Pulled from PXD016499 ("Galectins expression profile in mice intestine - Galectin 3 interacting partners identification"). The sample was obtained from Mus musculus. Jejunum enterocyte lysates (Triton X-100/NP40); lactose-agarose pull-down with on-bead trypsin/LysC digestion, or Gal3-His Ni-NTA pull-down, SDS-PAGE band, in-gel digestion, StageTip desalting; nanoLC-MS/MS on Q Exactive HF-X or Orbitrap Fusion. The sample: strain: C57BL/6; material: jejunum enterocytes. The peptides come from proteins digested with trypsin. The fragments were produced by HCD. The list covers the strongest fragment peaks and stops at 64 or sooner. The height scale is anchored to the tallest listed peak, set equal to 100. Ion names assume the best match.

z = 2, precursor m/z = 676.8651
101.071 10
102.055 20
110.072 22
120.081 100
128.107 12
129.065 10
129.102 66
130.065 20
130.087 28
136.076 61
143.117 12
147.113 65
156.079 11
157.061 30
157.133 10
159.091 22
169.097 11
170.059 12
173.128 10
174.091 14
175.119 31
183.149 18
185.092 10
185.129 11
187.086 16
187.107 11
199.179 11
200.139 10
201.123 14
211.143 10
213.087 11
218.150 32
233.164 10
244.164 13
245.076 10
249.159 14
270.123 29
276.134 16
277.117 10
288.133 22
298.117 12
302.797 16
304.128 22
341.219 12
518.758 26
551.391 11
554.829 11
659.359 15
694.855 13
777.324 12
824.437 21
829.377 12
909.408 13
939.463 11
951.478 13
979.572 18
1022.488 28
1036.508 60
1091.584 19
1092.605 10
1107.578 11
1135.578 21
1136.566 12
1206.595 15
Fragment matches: 147.113 y1 +K, 218.150 y2 +A, 554.829 y9++, 245.076 b2 +[Acetyl]-SD, 909.408 b7, 1022.488 b8 +L, 1135.578 b9 +L, 129.102 y1-H2O, 130.087 y1-NH3, 200.139 y2-H2O, 201.123 y2-NH3, 102.055 a1, 1107.578 a9, 120.081 immonium F
Ranked matches: {"[Acetyl]-SDVFRDFLLAK": "more likely than not"}
Measured neutral mass: 1351.716 Da